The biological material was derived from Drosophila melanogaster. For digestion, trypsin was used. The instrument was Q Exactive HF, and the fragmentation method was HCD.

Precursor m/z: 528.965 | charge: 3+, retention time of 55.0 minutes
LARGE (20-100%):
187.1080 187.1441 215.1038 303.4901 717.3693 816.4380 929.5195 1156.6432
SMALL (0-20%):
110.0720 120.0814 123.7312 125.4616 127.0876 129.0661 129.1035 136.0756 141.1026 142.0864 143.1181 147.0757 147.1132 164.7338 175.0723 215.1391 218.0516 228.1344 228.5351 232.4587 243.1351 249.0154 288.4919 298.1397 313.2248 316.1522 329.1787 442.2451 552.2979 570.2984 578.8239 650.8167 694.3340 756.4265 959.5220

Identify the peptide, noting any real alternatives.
{"DVTIGGIIVFQHTGK": 0.99}

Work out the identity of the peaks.
110.07 H immonium; 120.08 F immonium; 129.10 y1-H2O; 147.11 y1; 187.11 a2; 187.14 internal TI-CO; 215.10 b2; 215.14 internal TI; 228.13 internal IGG; 298.14 b3-H2O; 316.15 b3; 442.25 y4; 552.30 y5-H2O; 570.30 y5; 578.82 y11++; 717.37 y6; 816.44 y7; 929.52 y8; 1156.64 y11